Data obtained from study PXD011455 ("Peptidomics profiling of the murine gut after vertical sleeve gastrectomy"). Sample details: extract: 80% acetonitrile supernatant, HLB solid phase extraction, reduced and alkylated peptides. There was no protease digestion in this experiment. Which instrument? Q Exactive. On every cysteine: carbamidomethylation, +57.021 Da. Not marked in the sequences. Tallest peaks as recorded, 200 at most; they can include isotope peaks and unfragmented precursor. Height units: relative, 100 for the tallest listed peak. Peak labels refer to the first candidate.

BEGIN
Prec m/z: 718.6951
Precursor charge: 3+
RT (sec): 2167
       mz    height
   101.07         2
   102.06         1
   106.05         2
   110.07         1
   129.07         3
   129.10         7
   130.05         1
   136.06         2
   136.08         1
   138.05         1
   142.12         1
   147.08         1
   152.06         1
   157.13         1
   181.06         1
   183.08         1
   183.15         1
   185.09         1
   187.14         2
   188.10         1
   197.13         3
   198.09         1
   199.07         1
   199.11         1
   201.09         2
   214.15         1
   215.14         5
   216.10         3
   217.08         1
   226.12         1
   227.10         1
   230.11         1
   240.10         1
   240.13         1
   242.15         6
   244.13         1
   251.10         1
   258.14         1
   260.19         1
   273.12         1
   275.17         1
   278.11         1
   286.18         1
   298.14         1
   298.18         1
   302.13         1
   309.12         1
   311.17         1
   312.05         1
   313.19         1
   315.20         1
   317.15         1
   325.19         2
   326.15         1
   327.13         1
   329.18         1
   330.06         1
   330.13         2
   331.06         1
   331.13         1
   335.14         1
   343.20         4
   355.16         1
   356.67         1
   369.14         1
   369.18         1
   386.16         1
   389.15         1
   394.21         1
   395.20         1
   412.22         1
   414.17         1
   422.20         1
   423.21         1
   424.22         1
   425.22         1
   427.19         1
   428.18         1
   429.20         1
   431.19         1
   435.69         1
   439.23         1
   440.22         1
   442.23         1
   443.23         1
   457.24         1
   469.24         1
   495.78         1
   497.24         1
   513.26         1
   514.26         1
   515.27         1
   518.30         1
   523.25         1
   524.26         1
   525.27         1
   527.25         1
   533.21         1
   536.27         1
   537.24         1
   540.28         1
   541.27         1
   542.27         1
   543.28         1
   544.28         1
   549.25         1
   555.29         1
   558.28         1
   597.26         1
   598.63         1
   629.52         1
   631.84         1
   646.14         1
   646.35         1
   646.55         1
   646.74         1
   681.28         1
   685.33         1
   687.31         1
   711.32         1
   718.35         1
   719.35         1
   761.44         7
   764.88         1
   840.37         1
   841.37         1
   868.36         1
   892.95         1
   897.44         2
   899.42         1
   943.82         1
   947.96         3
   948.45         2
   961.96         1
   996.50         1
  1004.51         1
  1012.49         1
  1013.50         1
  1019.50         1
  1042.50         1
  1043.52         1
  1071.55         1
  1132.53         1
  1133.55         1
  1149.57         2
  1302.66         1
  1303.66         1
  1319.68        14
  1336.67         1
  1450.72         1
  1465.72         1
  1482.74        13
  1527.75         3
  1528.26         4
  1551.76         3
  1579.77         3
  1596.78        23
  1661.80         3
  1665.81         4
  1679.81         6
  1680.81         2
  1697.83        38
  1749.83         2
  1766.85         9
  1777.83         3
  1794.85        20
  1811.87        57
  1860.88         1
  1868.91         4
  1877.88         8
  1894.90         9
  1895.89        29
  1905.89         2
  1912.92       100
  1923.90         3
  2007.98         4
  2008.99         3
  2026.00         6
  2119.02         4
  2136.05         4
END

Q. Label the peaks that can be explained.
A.
147.08 → y1 +Q
275.17 → y2 +K
518.30 → y4 +RS
761.44 → y6 +SR
1149.57 → y9 +CLD
631.84 → y10^2+ +I
1319.68 → y11 +G
1482.74 → y12 +Y
1596.78 → y13 +N
1697.83 → y14 +T
1811.87 → y15 +N
1912.92 → y16 +T
2026.00 → y17 +I
1013.50 → y17^2+
129.07 → b2 +GA
242.15 → b3 +I
343.20 → b4 +T
457.24 → b5 +N
558.28 → b6 +T
2007.98 → b18
1004.51 → b18^2+
130.05 → y1-NH3
258.14 → y2-NH3
1132.53 → y9-NH3
1302.66 → y11-NH3
1465.72 → y12-NH3
1579.77 → y13-NH3
1679.81 → y14-H2O
1794.85 → y15-NH3
897.44 → y15-H2O^2+
1894.90 → y16-H2O
1895.89 → y16-NH3
947.96 → y16-H2O^2+
948.45 → y16-NH3^2+
325.19 → b4-H2O
439.23 → b5-H2O
440.22 → b5-NH3
540.28 → b6-H2O
541.27 → b6-NH3
101.07 → a2
214.15 → a3
315.20 → a4
187.14 → internal-IT-CO
188.10 → internal-TN-CO
197.13 → internal-IT-H2O
198.09 → internal-TN-H2O
215.14 → internal-IT
216.10 → internal-TN
278.11 → internal-NY
286.18 → internal-AIT
311.17 → internal-ITN-H2O
317.15 → internal-TNT
329.18 → internal-ITN
335.14 → internal-NYG
389.15 → internal-CLD
431.19 → internal-TNTN
515.27 → internal-DSRR
136.08 → imm Y
542.27 → b6-NH3 13C
1133.55 → y9-NH3 13C
1303.66 → y11-NH3 13C
1680.81 → y14-H2O 13C
2008.99 → b18 13C

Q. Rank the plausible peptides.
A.
1. GAITNTNYGICLDSRRSKQ (99%)

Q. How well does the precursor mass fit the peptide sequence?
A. Since the calculated m/z is 718.6955, the error works out to -0.6 ppm.